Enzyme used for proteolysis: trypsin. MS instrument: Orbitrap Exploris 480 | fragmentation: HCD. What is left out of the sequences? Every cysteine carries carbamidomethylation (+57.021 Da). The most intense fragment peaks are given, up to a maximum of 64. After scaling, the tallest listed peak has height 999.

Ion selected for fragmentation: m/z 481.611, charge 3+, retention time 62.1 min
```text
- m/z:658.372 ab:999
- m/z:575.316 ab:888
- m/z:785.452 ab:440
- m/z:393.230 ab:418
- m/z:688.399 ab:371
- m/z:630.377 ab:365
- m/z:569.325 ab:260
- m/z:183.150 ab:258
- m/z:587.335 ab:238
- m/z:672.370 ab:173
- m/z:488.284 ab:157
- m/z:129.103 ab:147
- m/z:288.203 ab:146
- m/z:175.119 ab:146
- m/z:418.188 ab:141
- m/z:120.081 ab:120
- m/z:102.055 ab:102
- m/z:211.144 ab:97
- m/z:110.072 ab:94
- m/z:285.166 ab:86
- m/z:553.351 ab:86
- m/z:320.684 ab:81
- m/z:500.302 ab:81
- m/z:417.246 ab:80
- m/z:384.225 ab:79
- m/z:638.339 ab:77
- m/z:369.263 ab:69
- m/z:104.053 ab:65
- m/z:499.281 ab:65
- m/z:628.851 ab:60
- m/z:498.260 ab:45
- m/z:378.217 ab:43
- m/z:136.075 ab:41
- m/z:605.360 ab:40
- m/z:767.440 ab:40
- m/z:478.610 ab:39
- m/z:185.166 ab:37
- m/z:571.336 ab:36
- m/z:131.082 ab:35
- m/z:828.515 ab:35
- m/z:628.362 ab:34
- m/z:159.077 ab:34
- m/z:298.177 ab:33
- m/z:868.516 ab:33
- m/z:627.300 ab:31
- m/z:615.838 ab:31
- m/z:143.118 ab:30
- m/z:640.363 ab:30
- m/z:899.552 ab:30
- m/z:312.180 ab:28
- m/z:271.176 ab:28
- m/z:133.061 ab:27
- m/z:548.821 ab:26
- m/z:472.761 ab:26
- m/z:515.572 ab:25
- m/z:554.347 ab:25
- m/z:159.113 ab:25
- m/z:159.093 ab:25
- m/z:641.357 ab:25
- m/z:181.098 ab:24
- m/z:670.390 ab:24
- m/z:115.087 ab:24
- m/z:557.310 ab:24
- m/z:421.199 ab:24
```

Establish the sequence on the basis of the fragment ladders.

Neutral mass 1441.811 Da (precursor m/z 481.611, 3+).

The y ladder begins at 19.018 (water plus a proton) and is read from the C-terminus:
y1 175.119: +156.101 = R
y2 288.203: +113.084 = L/I
y3 417.246: +129.043 = E
y4 488.284: +71.038 = A
y5 575.316: +87.032 = S
y6 688.399: +113.083 = L/I
y7 785.452: +97.053 = P
Final y -> MH+: 657.37 = a gap, not read here

Reading the b ions from the N-terminus, with a proton (1.007) as the start:
b? 369.263: +368.256 = a gap, not read here
b? 500.302: +131.039 = M
b? 587.335: +87.033 = S
b? 658.372: +71.037 = A
b? 868.516: +210.144 = perhaps L/I + P (order unknown)

That gives {368.256}MSAPLSAELR; these steps do not settle the rest. I and L are not distinguished.

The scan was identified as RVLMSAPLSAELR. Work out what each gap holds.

368.256 Da is RVL, whose residues add up to 368.254.
Total: 1441.808 Da calculated, 1441.811 Da from the precursor.

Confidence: very high, 99%
Assigned peaks: 658.372 [b6]; 575.316 [y5]; 785.452 [y7]; 393.230 [y7++]; 688.399 [y6]; 630.377 [a6]; 569.325 [b5-H2O]; 183.150 [internal PL-CO]; 587.335 [b5]; 488.284 [y4]; 288.203 [y2]; 175.119 [y1]; 120.081 [b2-NH3++]; 102.055 [Imm-E]; 211.144 [internal PL]; 285.166 [b5-H2O++]; 320.684 [b6-H2O++]; 500.302 [b4]; 417.246 [y3]; 384.225 [y7-H2O++]; 369.263 [b3]; 104.053 [Imm-M]; 498.260 [internal PLSAE]; 378.217 [b7++]; 767.440 [y7-H2O]; 131.082 [internal SA-CO]; 159.077 [internal SA]; 298.177 [internal PLS]; 868.516 [b8]; 640.363 [b6-H2O]; 271.176 [y2-NH3]; 670.390 [y6-H2O]; 557.310 [y5-H2O]